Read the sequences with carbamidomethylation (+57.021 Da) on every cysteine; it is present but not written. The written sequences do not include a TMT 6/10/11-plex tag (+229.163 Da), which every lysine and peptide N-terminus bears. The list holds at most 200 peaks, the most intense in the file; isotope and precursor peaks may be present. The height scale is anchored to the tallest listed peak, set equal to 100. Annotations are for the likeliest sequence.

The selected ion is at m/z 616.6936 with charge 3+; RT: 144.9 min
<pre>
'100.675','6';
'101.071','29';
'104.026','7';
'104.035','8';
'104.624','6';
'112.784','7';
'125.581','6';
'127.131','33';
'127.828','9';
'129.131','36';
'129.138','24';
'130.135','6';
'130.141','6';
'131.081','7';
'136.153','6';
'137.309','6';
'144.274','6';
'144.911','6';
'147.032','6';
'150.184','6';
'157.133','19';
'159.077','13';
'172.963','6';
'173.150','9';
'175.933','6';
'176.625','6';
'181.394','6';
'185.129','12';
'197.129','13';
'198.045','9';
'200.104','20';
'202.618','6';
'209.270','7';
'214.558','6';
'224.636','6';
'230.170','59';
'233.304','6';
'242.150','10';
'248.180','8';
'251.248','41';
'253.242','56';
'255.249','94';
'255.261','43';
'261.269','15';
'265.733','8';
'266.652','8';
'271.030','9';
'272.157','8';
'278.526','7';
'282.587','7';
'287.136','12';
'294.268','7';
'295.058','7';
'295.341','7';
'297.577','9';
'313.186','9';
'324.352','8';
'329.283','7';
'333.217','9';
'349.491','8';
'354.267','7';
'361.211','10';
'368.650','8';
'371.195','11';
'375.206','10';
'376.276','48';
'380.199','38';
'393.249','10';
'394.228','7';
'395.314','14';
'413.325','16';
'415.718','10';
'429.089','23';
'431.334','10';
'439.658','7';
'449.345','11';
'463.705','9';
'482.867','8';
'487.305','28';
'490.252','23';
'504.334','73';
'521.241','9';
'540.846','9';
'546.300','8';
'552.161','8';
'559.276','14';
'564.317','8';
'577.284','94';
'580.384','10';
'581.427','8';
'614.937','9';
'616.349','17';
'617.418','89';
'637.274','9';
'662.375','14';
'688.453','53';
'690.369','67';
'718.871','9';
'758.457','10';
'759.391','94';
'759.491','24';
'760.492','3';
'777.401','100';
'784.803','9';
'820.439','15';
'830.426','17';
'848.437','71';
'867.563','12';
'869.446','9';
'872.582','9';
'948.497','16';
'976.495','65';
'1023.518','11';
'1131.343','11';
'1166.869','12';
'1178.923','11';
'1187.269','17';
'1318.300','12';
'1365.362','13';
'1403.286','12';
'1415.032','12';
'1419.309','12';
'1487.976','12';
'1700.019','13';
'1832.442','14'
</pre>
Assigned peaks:
ion	m/z
y1	376.276
y2	504.334
y4	688.453
y5	759.491
y6	872.582
b1	361.211
b2	490.252
b3	577.284
b4	690.369
b5	777.401
b6	848.437
b7	976.495
y2-NH3	487.305
b3-H2O	559.276
b5-H2O	759.391
b6-H2O	830.426
a1	333.217
a4	662.375
a6	820.439
a7	948.497
int SA-CO	131.081
int LA-CO	157.133
int SA	159.077
int LA	185.129
int AQ	200.104
int QL	242.150
int SAQ	287.136
int AQL	313.186
imm. Q	101.071
tag ion	230.170
reporter ion	127.131
reporter ion	129.131
reporter ion	129.138
reporter ion	130.135
reporter ion	130.141
y5 isotope	760.492
Call: MESLSAQLAALQK [99%]
Modified residues: only the fixed ones | Share of listed intensity explained: 50% | Bonds covered: 11 of 12 | Protein match: Lamin B1 (A0A3Q2D1P1) | Protein positions: 297-309 | Species: Cyprinodon variegatus | Precursor neutral mass: 1847.059 Da | Residues whose order the peaks leave open: A10-L11

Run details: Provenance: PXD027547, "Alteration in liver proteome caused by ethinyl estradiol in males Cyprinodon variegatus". Sample species: Cyprinodon variegatus. Recorded for this sample: run type: fraction series; material: liver; sex: male; TMT mix: 5 ethinyl estradiol 100 ng/L pools and 5 solvent control (DMSO) pools; time: 7 days exposure. Digestion enzyme: trypsin. For these measurements the instrument was LTQ Orbitrap Elite.